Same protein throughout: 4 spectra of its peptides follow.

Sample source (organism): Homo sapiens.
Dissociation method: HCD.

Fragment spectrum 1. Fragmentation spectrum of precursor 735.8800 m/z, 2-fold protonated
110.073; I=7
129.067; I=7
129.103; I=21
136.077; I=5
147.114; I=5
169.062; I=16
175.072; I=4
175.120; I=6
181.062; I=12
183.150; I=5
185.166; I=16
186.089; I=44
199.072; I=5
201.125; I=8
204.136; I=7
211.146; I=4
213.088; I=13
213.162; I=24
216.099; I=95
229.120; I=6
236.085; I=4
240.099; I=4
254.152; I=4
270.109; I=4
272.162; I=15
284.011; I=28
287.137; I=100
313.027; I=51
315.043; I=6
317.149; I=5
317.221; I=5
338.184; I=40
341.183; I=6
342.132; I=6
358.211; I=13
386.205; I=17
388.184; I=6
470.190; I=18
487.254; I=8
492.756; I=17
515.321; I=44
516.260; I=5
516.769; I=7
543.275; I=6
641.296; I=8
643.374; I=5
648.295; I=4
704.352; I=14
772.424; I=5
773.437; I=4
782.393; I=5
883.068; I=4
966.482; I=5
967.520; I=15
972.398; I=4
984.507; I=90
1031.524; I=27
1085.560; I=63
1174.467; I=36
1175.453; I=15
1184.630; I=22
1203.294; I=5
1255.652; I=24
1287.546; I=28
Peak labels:
* 147.114 = y1 +K
* 204.136 = y2 +G
* 317.221 = y3 +L
* 515.321 = y5 +PT
* 643.374 = y6 +Q
* 772.424 = y7 +E
* 984.507 = y9 +PD
* 492.756 = y9^2+
* 1085.560 = y10 +T
* 543.275 = y10^2+
* 1184.630 = y11 +V
* 1255.652 = y12 +A
* 216.099 = b2 +SQ
* 287.137 = b3 +A
* 386.205 = b4 +V
* 487.254 = b5 +T
* 129.103 = y1-H2O
* 199.072 = b2-NH3
* 270.109 = b3-NH3
* 358.211 = a4
* 201.125 = int VT
* 213.088 = int PD
* 254.152 = int AVT-H2O
* 272.162 = int AVT
* 342.132 = int PDE
* 470.190 = int PDEQ
Proposed sequence: SQAVTPDEQPTLGK, almost certain

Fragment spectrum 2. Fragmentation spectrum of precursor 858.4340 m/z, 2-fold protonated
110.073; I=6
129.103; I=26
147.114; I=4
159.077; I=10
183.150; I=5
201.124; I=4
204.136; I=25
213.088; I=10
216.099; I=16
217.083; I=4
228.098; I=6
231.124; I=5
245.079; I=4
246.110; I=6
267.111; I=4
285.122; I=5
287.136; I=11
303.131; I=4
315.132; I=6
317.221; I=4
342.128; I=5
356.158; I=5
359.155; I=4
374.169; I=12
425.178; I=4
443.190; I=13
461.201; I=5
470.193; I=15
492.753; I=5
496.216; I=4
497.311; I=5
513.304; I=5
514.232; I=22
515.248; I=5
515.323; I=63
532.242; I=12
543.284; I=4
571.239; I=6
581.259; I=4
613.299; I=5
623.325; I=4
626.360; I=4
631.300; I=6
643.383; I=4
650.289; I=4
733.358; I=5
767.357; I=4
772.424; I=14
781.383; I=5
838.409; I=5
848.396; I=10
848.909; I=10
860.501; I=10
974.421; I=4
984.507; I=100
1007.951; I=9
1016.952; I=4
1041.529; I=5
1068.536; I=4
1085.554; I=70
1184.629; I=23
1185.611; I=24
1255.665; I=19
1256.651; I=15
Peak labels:
* 147.114 = y1 +K
* 204.136 = y2 +G
* 317.221 = y3 +L
* 515.323 = y5 +PT
* 643.383 = y6 +Q
* 772.424 = y7 +E
* 984.507 = y9 +PD
* 492.753 = y9^2+
* 1085.554 = y10 +T
* 543.284 = y10^2+
* 1184.629 = y11 +V
* 1255.665 = y12 +A
* 159.077 = b2 +SA
* 246.110 = b3 +S
* 461.201 = b5 +SQ
* 532.242 = b6 +A
* 129.103 = y1-H2O
* 497.311 = y5-H2O
* 626.360 = y6-NH3
* 1068.536 = y10-NH3
* 228.098 = b3-H2O
* 315.132 = b4-H2O
* 443.190 = b5-H2O
* 514.232 = b6-H2O
* 613.299 = b7-H2O
* 201.124 = int VT
* 213.088 = int PD
* 216.099 = int SQ
* 217.083 = int DE-CO
* 245.079 = int DE
* 285.122 = int SSQ-H2O
* 287.136 = int SQA
* 303.131 = int SSQ
* 374.169 = int ASSQ
* 470.193 = int PDEQ
Proposed sequence: SASSQAVTPDEQPTLGK, almost certain

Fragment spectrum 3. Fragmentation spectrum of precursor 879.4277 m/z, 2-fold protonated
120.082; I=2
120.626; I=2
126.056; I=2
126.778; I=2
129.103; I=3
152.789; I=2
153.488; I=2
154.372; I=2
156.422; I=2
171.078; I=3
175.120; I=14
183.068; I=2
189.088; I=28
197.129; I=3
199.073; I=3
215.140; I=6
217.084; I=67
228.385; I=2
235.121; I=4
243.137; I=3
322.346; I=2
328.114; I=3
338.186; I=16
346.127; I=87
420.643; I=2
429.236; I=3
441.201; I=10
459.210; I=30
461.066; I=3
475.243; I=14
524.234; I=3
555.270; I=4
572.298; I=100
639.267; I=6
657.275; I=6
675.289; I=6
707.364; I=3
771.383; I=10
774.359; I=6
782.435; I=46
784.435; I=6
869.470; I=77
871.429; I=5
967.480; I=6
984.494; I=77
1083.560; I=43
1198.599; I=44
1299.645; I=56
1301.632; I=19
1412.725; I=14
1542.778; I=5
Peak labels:
* 175.120 = y1 +R
* 338.186 = y2 +Y
* 475.243 = y3 +H
* 572.298 = y4 +P
* 782.435 = y6 +PL
* 869.470 = y7 +S
* 984.494 = y8 +D
* 1083.560 = y9 +V
* 1198.599 = y10 +D
* 1299.645 = y11 +T
* 1412.725 = y12 +L
* 771.383 = y13^2+ +E
* 217.084 = b2 +SE
* 346.127 = b3 +E
* 459.210 = b4 +L
* 675.289 = b6 +TD
* 774.359 = b7 +V
* 555.270 = y4-NH3
* 967.480 = y8-NH3
* 199.073 = b2-H2O
* 328.114 = b3-H2O
* 441.201 = b4-H2O
* 657.275 = b6-H2O
* 189.088 = a2
* 197.129 = int LT-H2O
* 215.140 = int LT
* 235.121 = int PH
* 243.137 = int EL
* 429.236 = int LTDV
Proposed sequence: SEELTDVDSPLPHYR, almost certain

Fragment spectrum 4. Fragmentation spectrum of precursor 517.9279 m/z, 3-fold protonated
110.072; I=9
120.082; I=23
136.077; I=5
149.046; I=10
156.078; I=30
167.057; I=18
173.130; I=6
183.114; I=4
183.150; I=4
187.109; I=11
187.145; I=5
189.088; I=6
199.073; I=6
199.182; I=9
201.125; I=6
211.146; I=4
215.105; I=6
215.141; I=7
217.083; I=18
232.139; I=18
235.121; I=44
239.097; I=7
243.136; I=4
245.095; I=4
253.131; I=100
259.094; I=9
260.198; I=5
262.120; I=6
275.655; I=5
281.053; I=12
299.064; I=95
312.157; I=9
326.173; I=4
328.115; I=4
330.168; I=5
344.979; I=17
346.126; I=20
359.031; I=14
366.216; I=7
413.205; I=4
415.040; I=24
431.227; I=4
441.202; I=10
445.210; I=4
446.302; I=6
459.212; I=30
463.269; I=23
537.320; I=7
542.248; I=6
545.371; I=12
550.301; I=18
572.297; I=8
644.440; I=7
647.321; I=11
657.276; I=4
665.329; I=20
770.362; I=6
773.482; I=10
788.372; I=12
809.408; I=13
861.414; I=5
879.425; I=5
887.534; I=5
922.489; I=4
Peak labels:
* 156.078 = y1 +H
* 253.131 = y2 +P
* 366.216 = y3 +L
* 463.269 = y4 +P
* 232.139 = y4^2+
* 550.301 = y5 +S
* 275.655 = y5^2+
* 665.329 = y6 +D
* 879.425 = y8 +DV
* 201.125 = b2 +IS
* 330.168 = b3 +E
* 459.212 = b4 +E
* 572.297 = b5 +L
* 788.372 = b7 +TD
* 235.121 = y2-H2O
* 647.321 = y6-H2O
* 861.414 = y8-H2O
* 183.114 = b2-H2O
* 312.157 = b3-H2O
* 441.202 = b4-H2O
* 770.362 = b7-H2O
* 173.130 = a2
* 183.150 = int PL-CO
* 187.109 = int DV-CO
* 187.145 = int LT-CO
* 189.088 = int SE-CO
* 199.073 = int SE-H2O
* 211.146 = int PL
* 215.105 = int DV
* 215.141 = int LT
* 217.083 = int SE
* 243.136 = int EL
* 259.094 = int EE
* 328.115 = int SEE-H2O
* 346.126 = int SEE
* 413.205 = int DSPL
* 110.072 = imm(H)
Proposed sequence: ISEELTDVDSPLPH, almost certain

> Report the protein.
Ermin (ERMN, Q8TAM6).

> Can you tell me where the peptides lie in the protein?
ISEELTDVDSPLPH (29-42), SEELTDVDSPLPHYR (30-44), SASSQAVTPDEQPTLGK (230-246), SQAVTPDEQPTLGK (233-246).

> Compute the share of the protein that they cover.
33 of 284 residues; coverage 12%.